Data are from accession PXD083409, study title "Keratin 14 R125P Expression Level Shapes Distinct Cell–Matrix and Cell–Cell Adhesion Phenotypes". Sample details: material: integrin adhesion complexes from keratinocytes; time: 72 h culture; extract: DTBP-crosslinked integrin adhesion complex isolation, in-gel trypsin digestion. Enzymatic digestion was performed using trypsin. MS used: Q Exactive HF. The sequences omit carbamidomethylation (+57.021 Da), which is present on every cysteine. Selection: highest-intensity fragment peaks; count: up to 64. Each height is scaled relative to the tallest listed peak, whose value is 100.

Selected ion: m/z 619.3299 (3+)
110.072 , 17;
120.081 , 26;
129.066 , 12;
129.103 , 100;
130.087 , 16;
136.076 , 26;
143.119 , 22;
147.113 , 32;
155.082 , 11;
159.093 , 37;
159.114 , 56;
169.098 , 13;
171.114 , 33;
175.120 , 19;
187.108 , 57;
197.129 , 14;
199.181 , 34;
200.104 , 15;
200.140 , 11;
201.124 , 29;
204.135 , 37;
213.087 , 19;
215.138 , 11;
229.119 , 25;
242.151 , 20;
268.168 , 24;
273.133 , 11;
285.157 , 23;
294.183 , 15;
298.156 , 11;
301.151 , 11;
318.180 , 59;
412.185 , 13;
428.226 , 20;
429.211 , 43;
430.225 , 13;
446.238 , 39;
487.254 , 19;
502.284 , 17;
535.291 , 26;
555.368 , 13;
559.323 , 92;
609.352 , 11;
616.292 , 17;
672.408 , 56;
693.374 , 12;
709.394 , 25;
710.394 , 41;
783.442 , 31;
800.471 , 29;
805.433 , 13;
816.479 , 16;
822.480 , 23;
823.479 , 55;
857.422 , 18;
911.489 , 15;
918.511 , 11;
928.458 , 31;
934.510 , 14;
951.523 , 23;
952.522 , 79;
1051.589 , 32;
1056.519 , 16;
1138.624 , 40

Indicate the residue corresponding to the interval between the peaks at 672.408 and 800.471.
The spacing comes out at 128.063. That corresponds to glutamine (Q), residue mass 128.059.

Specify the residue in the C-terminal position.
Lysine, K.

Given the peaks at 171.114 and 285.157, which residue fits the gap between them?
A difference of 114.043 is observed; it matches asparagine (N), residue mass 114.043.

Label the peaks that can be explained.
y_1-H2O at 129.103, y_1-NH3 at 130.087, a_2 at 143.119, y_1 at 147.113, imm W at 159.093, b_2 at 171.114, y_2-NH3 at 187.108, AQ internal at 200.104, y_2 at 204.135, QL internal at 242.151, b_3 at 285.157, y_3-NH3 at 301.151, y_3 at 318.180, y_4-H2O at 428.226, b_7²⁺ at 429.211, y_4 at 446.238, y_5 at 559.323, y_6 at 672.408, y_12²⁺ at 693.374, y_7-NH3 at 783.442, y_7 at 800.471, b_7 at 857.422, b_8 at 928.458, b_9 at 1056.519

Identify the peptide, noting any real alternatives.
{"LGNWKEEAQQLLQNGK": "secure, 99%"}